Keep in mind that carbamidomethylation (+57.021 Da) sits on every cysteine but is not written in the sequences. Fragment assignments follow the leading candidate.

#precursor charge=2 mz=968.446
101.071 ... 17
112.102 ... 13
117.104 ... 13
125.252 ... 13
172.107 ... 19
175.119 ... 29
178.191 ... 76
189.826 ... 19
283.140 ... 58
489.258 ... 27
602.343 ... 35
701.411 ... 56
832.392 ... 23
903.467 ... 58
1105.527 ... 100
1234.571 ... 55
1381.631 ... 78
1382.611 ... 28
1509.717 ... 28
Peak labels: y1 (175.119), y3 (489.258), y4 (602.343), y5 (701.411), y7 (903.467), y9 (1105.527), y10 (1234.571), y11 (1381.631), y12 (1509.717), y14^2 (832.392), PGQ internal (283.140), immonium Q (101.071)
Top hit: ASNPGQFESDSDVLWQR [0.99]
Elemental formula: C83H122N24O30
Calculated monoisotopic mass: 1934.8759 Da
Bonds covered: 10 of 16
Observed mass: 1934.877 Da
Order not fixed by the main ion series: A1-N3, P4-G5, S9-D10, S11-D12, W15-Q16

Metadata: The peptides result from digestion with trypsin. The instrument was Orbitrap Fusion Lumos.